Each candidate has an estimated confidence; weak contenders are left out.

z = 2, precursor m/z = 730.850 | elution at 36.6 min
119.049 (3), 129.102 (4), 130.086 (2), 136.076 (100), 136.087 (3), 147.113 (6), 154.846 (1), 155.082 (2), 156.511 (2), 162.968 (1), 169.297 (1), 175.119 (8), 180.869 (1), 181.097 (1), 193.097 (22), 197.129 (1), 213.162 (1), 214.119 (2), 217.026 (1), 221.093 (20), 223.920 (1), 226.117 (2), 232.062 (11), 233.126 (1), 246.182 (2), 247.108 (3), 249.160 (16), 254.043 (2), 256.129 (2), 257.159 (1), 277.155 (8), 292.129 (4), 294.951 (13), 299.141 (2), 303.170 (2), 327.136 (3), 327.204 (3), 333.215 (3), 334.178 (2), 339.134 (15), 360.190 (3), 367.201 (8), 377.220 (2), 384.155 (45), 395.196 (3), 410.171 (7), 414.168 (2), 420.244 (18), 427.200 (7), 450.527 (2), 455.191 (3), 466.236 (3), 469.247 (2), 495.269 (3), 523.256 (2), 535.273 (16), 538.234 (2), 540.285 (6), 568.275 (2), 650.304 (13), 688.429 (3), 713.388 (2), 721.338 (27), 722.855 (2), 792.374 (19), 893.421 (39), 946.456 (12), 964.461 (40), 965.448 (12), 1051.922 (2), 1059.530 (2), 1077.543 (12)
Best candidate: GYYLATAADDSSVK
Chance of being right: 0.99
Calculated monoisotopic mass: 1459.6831 Da
Backbone bonds with an ion: 12 of 13
Protein's organism: Homo sapiens
Neutral mass: 1459.685 Da
Order not fixed by the main ion series: G1-Y2
Peak labels: 136.076: Imm-Y, 384.155: b3, 964.461: y10, 893.421: y9, 721.338: y7, 193.097: a2, 221.093: b2, 792.374: y8, 420.244: y4, 249.160: int(YL-28), 535.273: y5, 650.304: y6, 1077.543: y11, 946.456: y10-18, 277.155: int(YL), 540.285: a5, 147.113: y1, 129.102: y1-18, 333.215: y3, 327.136: int(YY), 1059.530: y11-18, 130.086: y1-17, 568.275: b5, 246.182: y2, 299.141: int(YY-28)

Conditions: Organism of origin: Homo sapiens. Fragmentation type: HCD.